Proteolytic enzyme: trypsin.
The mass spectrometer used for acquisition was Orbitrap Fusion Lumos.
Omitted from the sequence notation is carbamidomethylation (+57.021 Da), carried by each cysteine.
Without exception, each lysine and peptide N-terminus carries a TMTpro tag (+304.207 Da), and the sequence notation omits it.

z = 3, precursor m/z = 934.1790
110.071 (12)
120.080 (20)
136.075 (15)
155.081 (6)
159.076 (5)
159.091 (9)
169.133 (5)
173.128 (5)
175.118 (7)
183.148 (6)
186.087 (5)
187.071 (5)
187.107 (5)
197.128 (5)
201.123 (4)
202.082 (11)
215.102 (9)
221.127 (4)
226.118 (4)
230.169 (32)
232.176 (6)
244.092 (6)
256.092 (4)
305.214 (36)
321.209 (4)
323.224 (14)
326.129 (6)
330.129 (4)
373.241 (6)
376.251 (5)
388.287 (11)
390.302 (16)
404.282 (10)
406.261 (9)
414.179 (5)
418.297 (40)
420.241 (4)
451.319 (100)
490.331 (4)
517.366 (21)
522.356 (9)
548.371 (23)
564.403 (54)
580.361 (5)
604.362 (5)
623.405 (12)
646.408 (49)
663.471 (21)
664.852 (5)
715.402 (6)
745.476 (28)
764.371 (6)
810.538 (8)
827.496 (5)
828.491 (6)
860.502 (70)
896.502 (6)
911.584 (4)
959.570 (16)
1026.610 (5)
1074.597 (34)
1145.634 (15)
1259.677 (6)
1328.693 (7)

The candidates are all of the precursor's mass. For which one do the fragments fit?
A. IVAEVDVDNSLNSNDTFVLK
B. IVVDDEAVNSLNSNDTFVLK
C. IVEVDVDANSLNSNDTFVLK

C: IVEVDVDANSLNSNDTFVLK. How many b and y ions match? 10 for A, 10 for B and 15 for C.

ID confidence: confident, 99%
Peak labels:
- immonium F, 120.08
- int(DA-28), 159.08
- int(SL-28), 173.13
- int(AN), 186.09
- int(DA), 187.07
- int(VD-28), 187.11
- int(SL), 201.12
- int(NS), 202.08
- int(VD), 215.10
- cleaved tag, 305.21
- int(DVD), 330.13
- a1, 390.30
- b1, 418.30
- y1, 451.32
- b2, 517.37
- y2, 564.40
- b3, 646.41
- y3, 663.47
- b4, 745.48
- y4, 810.54
- b5, 860.50
- y5, 911.58
- b6, 959.57
- y6, 1026.61
- b7, 1074.60
- b8, 1145.63
- b9, 1259.68
- b10-18, 1328.69